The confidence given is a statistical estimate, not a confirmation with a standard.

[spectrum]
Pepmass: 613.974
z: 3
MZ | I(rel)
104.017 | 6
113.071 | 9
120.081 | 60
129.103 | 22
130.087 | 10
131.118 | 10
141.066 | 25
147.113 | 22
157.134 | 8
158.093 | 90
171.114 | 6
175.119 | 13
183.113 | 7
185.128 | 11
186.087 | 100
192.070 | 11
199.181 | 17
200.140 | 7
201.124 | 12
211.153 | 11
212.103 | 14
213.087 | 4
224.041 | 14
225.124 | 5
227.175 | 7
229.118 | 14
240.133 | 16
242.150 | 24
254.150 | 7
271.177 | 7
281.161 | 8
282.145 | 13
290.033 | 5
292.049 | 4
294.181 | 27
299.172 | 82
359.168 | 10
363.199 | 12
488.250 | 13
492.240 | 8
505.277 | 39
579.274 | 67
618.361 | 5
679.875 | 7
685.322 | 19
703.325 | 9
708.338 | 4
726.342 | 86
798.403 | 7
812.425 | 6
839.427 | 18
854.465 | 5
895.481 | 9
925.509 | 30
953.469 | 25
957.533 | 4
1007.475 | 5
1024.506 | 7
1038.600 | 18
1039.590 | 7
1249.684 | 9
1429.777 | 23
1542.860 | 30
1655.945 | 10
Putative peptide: IQETSGSIANLFSETSR
ID confidence: very high, 99%
PTMs: none; Chemical formula: C77H126N22O30; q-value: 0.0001; Protein: Heme-based aerotactic transducer HemAT (hemAT, O07621); Residues: 202-218; Organism: Bacillus subtilis; Measured neutral mass: 1838.900 Da
Labelled peaks: 120.081 (imm F); 158.093 (y(1)-NH3); 175.119 (y(1)); 225.124 (b(2)-NH3); 242.150 (b(2)); 299.172 (internal IAN); 363.199 (y(3)); 492.240 (y(4)); 579.274 (y(5)); 685.322 (b(7)-H2O); 703.325 (b(7)); 708.338 (y(6)-H2O); 726.342 (y(6)); 798.403 (b(8)-H2O); 839.427 (y(7)); 953.469 (y(8)); 1007.475 (y(9)-NH3); 1024.506 (y(9))

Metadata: The sample comes from Bacillus subtilis subsp. subtilis str. 168. Experimental condition: strain: 168. Enzymatic digestion was performed using trypsin. Which instrument? Q Exactive.